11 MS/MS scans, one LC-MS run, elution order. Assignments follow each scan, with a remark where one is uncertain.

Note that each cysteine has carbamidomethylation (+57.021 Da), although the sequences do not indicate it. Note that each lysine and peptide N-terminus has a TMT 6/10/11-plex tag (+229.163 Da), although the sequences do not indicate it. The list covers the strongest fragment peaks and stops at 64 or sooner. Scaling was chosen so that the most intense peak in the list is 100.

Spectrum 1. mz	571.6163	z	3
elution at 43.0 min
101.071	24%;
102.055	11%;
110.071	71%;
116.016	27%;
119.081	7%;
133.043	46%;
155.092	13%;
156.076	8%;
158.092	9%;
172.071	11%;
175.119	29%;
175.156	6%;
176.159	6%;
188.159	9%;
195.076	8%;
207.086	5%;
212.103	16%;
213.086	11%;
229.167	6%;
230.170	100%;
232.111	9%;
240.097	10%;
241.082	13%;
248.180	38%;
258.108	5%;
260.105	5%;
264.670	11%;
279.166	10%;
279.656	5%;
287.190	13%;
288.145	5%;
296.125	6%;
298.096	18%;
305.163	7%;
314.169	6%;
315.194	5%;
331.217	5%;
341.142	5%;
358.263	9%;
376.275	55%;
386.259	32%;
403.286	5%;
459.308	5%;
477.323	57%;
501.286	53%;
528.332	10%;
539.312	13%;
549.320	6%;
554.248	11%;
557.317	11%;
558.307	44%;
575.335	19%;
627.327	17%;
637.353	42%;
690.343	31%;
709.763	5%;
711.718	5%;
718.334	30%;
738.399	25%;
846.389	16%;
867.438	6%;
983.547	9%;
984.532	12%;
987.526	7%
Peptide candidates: {"GVDGCQETCTK": "almost certain, 99%"}
Measured neutral mass: 1711.827 Da | Order not fixed by the main ion series: none
Marked peaks:
230.170	cleaved tag
477.323	y2
376.275	y1
501.286	b3
133.043	immonium C(cam)
558.307	b4
637.353	y3
386.259	b2
690.343	a5
718.334	b5
738.399	y4
101.071	immonium Q
846.389	b6
287.190	b1
102.055	immonium E
358.263	a2
867.438	y5
459.308	y2-H2O

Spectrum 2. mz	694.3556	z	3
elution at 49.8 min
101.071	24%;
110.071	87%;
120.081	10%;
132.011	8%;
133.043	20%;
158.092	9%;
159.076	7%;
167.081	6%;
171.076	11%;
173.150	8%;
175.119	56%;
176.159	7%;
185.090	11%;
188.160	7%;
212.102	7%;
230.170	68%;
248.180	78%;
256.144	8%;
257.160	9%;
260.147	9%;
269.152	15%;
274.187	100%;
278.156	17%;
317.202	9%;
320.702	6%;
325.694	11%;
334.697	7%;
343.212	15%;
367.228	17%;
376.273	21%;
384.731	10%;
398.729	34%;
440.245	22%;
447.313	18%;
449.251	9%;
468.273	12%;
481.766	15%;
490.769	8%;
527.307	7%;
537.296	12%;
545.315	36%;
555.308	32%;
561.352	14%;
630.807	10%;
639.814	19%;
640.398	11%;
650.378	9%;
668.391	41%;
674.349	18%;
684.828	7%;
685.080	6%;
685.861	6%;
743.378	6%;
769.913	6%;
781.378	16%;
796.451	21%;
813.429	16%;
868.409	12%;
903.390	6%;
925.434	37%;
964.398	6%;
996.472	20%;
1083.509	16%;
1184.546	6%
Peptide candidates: {"HTSLQTTSAGSGSFTDVR": "almost certain, 99%"}
Measured neutral mass: 2080.045 Da | Order not fixed by the main ion series: G12-D16
Marked peaks:
274.187	y2
110.071	immonium H
230.170	cleaved tag
175.119	y1
668.391	b4
925.434	y9
398.729	b5(2+)
555.308	b3
101.071	immonium Q
440.245	b6-H2O(2+)
796.451	b5
996.472	y10
367.228	b1
278.156	b3(2+)
1083.509	y11
781.378	y7
269.152	b3-H2O(2+)
868.409	y8
468.273	b2
537.296	b3-H2O
325.694	b4-H2O(2+)
640.398	a4
120.081	immonium F
449.251	b6(2+)
158.092	y1-NH3
650.378	b4-H2O
257.160	y2-NH3
490.769	b7-H2O(2+)
159.076	internal SA
334.697	b4(2+)
527.307	a3
1184.546	y12

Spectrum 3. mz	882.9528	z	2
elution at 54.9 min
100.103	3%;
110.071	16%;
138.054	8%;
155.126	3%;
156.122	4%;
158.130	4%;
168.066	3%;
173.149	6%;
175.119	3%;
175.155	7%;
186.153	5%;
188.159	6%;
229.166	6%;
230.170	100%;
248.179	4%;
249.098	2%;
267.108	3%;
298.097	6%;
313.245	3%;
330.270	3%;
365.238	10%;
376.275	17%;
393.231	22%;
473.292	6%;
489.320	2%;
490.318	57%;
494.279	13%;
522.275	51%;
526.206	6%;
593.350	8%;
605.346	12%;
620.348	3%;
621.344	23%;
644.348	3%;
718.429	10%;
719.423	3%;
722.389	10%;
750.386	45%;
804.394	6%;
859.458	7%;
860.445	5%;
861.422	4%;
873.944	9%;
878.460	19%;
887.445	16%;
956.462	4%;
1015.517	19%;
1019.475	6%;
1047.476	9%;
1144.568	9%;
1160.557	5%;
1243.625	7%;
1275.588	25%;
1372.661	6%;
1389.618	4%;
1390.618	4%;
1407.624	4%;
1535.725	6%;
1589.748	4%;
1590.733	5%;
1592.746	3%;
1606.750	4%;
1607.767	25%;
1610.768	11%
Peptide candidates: {"YEVEHCLDNK": "almost certain, 99%"}
Measured neutral mass: 1763.891 Da | Order not fixed by the main ion series: none
Marked peaks:
230.170	cleaved tag
490.318	y2
522.275	b2
750.386	b4
1275.588	b8
621.344	b3
393.231	b1
878.460	y5
1015.517	y6
376.275	y1
887.445	b5
110.071	immonium H
494.279	a2
605.346	y3
722.389	a4
365.238	a1
718.429	y4
1144.568	y7
1047.476	b6
873.944	p-H2O(2+)
593.350	a3
1243.625	y8
298.097	internal HC
1019.475	a6
1372.661	y9
473.292	y2-NH3
526.206	internal VEHC
1160.557	b7
860.445	y5-H2O
1390.618	b9 M+1
1389.618	b9
267.108	internal EH
249.098	internal EH-H2O

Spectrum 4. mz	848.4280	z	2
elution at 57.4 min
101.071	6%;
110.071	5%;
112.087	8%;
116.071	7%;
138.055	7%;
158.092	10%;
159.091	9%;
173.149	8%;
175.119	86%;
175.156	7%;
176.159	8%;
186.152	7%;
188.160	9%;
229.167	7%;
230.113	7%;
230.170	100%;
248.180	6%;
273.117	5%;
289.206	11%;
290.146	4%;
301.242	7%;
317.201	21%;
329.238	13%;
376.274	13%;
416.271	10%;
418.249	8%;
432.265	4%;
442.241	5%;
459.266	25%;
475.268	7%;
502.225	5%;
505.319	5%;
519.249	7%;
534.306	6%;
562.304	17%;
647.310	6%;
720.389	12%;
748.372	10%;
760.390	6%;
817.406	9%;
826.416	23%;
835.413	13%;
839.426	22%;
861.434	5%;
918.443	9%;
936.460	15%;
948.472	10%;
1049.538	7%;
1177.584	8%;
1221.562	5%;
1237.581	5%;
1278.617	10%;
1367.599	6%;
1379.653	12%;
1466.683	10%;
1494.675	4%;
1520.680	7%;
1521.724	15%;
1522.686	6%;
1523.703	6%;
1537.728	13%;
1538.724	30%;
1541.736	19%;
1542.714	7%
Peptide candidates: {"STGSWSTLQTQDR": "almost certain, 99%"}
Measured neutral mass: 1694.841 Da | Order not fixed by the main ion series: T10-Q11
Marked peaks:
230.170	cleaved tag
175.119	y1
839.426	p-H2O(2+)
317.201	b1
562.304	b4
1521.724	b12
936.460	b7
835.413	b6
1379.653	y12
720.389	a5
289.206	a1
948.472	y8
748.372	b5
1278.617	y11
158.092	y1-NH3
159.091	immonium W
918.443	b7-H2O
817.406	b6-H2O
1177.584	b9
112.087	immonium R-NH3
418.249	b2
230.113	internal QT
475.268	b3
519.249	y4
1049.538	b8
760.390	y6
101.071	immonium Q
647.310	y5
534.306	a4
502.225	y4-NH3
1221.562	y10
861.434	y7
273.117	y2-NH3
290.146	y2

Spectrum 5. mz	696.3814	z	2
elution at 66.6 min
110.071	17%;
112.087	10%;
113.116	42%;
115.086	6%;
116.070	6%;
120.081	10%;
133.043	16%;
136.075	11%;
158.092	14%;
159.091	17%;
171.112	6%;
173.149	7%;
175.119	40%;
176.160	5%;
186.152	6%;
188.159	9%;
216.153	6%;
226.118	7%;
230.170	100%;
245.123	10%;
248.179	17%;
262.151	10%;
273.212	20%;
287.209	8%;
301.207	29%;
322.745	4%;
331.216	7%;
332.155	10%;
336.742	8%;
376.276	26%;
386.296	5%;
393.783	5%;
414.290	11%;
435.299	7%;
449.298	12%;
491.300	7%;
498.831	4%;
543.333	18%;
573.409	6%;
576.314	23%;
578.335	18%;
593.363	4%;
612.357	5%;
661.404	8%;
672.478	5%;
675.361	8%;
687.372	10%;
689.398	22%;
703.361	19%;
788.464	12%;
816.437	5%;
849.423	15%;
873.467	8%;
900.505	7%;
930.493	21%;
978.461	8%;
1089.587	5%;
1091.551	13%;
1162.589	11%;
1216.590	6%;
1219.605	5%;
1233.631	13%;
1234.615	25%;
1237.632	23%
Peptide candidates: {"ALECIGGISSR": "about even, 55%", "ALECLGSIGSR": "about even, 45%"}
More than one sequence is compatible with the scan.
Measured neutral mass: 1390.748 Da
Marked peaks, assuming the first:
230.170	cleaved tag
175.119	y1
301.207	b1
576.314	y6
689.398	y7
930.493	b7
273.212	a1
703.361	b4
543.333	b3
133.043	immonium C(cam)
849.423	y8
158.092	y1-NH3
1091.551	y10
414.290	b2
262.151	y2
245.123	y2-NH3
332.155	y3-NH3
687.372	p-H2O(2+)
112.087	immonium R-NH3
978.461	y9
873.467	b6
816.437	b5
386.296	a2

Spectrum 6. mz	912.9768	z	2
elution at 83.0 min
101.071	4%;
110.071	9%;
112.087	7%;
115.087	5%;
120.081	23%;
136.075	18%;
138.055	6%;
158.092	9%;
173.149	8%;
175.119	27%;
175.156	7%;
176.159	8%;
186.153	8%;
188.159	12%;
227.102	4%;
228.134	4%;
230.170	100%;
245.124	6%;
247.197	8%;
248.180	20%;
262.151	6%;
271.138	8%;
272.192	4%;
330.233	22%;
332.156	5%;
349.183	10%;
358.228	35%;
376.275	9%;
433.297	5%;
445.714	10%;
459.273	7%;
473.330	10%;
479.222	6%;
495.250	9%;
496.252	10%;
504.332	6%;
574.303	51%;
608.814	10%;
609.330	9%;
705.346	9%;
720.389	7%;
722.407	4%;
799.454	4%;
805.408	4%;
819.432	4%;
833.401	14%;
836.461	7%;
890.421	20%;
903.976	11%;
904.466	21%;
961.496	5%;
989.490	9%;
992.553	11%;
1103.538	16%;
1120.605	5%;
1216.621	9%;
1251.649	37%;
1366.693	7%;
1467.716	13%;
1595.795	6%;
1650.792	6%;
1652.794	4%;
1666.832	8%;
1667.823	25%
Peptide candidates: {"QTDMQGVNLLFSSR": "almost certain, 99%"}
Measured neutral mass: 1823.939 Da | Order not fixed by the main ion series: none
Marked peaks:
230.170	cleaved tag
574.303	b3
1251.649	y11
358.228	b1
175.119	y1
120.081	immonium F
330.233	a1
904.466	p-NH3(2+)
890.421	b6
1103.538	b8
833.401	b5
1467.716	y13
903.976	p-H2O(2+)
992.553	y9
349.183	y3
496.252	y4
609.330	y5
705.346	b4
989.490	b7
1216.621	b9
158.092	y1-NH3
271.138	internal GVN
1366.693	y12
836.461	y7
459.273	b2
112.087	immonium R-NH3
262.151	y2
245.124	y2-NH3
479.222	y4-NH3
1120.605	y10
961.496	a7
332.156	y3-NH3
722.407	y6
805.408	a5
228.134	internal NL
819.432	y7-NH3
101.071	immonium Q

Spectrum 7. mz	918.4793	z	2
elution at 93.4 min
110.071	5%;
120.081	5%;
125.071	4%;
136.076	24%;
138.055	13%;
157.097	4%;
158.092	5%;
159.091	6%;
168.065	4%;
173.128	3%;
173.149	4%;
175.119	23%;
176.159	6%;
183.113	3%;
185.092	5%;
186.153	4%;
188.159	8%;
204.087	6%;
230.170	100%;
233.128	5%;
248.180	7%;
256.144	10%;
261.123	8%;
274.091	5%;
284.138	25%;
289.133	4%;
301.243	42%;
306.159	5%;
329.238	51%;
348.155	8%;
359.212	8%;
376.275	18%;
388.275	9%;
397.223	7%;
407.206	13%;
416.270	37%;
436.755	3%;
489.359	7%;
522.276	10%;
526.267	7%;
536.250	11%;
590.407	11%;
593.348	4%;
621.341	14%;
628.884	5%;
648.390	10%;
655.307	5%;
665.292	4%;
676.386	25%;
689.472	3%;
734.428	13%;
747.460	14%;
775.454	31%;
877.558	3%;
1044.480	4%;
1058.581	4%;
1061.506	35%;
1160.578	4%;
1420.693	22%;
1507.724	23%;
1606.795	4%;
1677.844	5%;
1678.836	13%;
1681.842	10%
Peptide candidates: {"VSPYVPWIEETMR": "almost certain, 99%"}
Measured neutral mass: 1834.944 Da | Order not fixed by the main ion series: P3-Y4, P6-W7
Marked peaks:
230.170	cleaved tag
329.238	b1
301.243	a1
416.270	b2
1061.506	y8
775.454	b5
284.138	internal PW
676.386	b4
136.076	immonium Y
175.119	y1
1507.724	y12
1420.693	y11
747.460	a5
407.206	y3
536.250	y4
256.144	internal PW-CO
648.390	a4
388.275	a2
348.155	internal SPY
261.123	internal PY
397.223	internal PWI
526.267	internal PWIE
159.091	immonium W
655.307	internal PWIEE
233.128	internal PY-CO
158.092	y1-NH3
185.092	internal SP
306.159	y2
1044.480	y8-NH3
1160.578	y9
289.133	y2-NH3
1058.581	b7
157.097	internal SP-CO
665.292	y5

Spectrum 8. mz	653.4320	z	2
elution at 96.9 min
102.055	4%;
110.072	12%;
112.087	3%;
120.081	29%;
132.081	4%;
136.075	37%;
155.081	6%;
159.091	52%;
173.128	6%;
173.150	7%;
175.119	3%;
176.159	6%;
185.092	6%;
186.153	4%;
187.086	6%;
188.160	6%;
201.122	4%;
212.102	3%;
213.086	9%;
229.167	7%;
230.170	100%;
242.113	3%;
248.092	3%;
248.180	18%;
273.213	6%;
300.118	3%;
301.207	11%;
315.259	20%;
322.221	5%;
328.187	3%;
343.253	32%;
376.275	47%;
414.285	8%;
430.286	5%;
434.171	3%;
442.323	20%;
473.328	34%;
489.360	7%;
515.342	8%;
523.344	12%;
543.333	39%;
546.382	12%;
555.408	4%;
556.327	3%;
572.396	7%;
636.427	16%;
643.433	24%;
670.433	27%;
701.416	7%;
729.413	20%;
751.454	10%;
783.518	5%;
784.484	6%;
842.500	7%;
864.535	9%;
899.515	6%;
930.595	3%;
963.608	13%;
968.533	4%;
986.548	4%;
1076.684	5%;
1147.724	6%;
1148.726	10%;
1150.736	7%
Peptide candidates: {"IVIDLFK": "almost certain, 99%"}
Measured neutral mass: 1304.849 Da | Order not fixed by the main ion series: none
Marked peaks:
230.170	cleaved tag
376.275	y1
343.253	b1
120.081	immonium F
670.433	b4
442.323	b2
315.259	a1
636.427	y3
963.608	y6
523.344	y2
751.454	y4
864.535	y5
783.518	b5
555.408	b3
328.187	internal VID

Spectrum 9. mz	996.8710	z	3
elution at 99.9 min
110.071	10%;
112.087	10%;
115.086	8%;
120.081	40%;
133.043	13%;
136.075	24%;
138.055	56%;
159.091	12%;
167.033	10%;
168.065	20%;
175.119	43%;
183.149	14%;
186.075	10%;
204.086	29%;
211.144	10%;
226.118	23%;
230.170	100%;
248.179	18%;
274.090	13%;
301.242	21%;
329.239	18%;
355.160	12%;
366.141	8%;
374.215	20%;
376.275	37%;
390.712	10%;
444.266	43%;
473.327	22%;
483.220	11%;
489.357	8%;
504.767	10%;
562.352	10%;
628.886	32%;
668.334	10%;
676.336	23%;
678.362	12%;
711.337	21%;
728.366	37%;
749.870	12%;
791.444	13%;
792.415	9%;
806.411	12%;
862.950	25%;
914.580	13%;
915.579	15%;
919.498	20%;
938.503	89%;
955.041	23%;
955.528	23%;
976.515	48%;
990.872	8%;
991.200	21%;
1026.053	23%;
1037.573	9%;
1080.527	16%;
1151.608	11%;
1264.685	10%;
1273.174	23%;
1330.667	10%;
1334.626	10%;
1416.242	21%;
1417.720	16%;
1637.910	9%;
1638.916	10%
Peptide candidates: {"VDFSLSSDRDFILLNVPIPQEQAR": "almost certain, 99%"}
Measured neutral mass: 2987.591 Da | Order not fixed by the main ion series: F3-S4, S6-D8, R9-D10, P17-I18, P19-E21, Q22-A23
Marked peaks:
230.170	cleaved tag
938.503	y8
976.515	b15(2+)
175.119	y1
444.266	b2
120.081	immonium F
728.366	y6
862.950	b13(2+)
1026.053	b16(2+)
226.118	internal PQ
676.336	b10(2+)
955.041	y16(2+)
1273.174	y22(2+)
991.200	p-NH3(3+)
301.242	a1
711.337	y6-NH3
919.498	b14(2+)
374.215	y3
329.239	b1
1080.527	b8
183.149	internal PI-CO
791.444	b5
355.160	internal PQE
806.411	b12(2+)
749.870	b11(2+)
678.362	b4
1151.608	y10
483.220	internal PQEQ
112.087	immonium R-NH3
211.144	internal PI
1334.626	b10-NH3
1638.916	y14 M+1
1264.685	y11
1330.667	y23(2+)
1037.573	y9
1637.910	y14
990.872	p-H2O(3+)

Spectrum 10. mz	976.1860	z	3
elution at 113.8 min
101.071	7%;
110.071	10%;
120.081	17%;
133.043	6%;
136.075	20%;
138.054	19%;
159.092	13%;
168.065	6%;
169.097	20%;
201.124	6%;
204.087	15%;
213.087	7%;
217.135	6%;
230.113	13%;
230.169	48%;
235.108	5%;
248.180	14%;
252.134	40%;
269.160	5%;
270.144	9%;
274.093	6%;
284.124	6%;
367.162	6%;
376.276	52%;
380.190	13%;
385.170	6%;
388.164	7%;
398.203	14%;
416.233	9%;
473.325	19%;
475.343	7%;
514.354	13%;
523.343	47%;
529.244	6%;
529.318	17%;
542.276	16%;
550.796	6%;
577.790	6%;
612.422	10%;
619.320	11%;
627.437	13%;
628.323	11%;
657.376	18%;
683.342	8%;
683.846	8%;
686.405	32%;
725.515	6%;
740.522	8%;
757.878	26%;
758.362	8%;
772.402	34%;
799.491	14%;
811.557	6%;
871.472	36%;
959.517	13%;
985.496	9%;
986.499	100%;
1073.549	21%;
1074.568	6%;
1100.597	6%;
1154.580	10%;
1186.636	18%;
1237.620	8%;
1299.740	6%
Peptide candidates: {"DALQDVDPATQMLLLNCLYFK": "almost certain, 99%"}
Measured neutral mass: 2925.536 Da | Order not fixed by the main ion series: D1-A2, P8-A9, T10-L13, L15-N16
Marked peaks:
986.499	b7
376.276	y1
230.169	cleaved tag
523.343	y2
252.134	internal PAT-H2O
871.472	b6
772.402	b5
686.405	y3
136.075	immonium Y
169.097	internal PA
657.376	b4
1186.636	y7
529.318	b3
120.081	immonium F
398.203	internal PATQ
799.491	y4
959.517	y5
230.113	internal TQ
1154.580	b9
270.144	internal PAT
416.233	b2
1237.620	b10-H2O
213.087	internal DP
101.071	immonium Q
388.164	internal LNC
529.244	internal PATQM
284.124	internal DPA
1299.740	y8
133.043	immonium C(cam)
385.170	internal DPAT

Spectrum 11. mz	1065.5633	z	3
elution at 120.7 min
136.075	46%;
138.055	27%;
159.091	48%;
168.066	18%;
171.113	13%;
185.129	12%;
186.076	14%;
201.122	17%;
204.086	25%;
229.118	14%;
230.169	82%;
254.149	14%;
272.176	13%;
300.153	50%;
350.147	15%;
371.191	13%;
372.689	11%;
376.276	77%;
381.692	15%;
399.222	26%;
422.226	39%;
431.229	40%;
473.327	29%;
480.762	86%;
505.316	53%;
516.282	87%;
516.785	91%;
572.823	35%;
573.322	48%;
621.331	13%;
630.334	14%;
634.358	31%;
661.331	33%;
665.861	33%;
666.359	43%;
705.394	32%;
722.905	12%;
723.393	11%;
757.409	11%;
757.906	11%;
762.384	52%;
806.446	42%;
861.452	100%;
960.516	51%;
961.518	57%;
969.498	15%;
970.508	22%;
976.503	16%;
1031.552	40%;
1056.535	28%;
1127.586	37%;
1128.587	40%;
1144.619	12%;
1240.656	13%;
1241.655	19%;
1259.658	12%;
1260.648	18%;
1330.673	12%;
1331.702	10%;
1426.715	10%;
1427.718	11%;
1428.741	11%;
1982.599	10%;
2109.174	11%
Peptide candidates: {"STQDTVVALDALSAYWIASHTTEEK": "highly likely, 90%"}
Measured neutral mass: 3193.668 Da | Order not fixed by the main ion series: S1-D4, A11-T22
Marked peaks:
861.452	b6
230.169	cleaved tag
376.276	y1
961.518	b7 M+1
505.316	y2
762.384	b5
960.516	b7
300.153	internal ALD
159.091	immonium W
136.075	immonium Y
1031.552	b8
661.331	b4
634.358	y3
399.222	internal VALD
1241.655	b10-H2O
371.191	internal ALDA
1259.658	b10
1144.619	b9

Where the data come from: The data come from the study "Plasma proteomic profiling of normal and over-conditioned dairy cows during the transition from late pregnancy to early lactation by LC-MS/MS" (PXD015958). This one is from Bos taurus. The study asks how the plasma proteome of dairy cows changes during the transition from late pregnancy to early lactation, and whether it differs between over-conditioned (high body condition score) and normal cows. Plasma from 5 cows per group at days -49, +7 and +21 relative to calving was measured by TMT 10plex quantitative proteomics, with a pooled internal standard in each plex. Experimental condition: strain: Holstein; material: blood plasma. Digestion protease: trypsin. MS/MS acquired on Q Exactive Plus.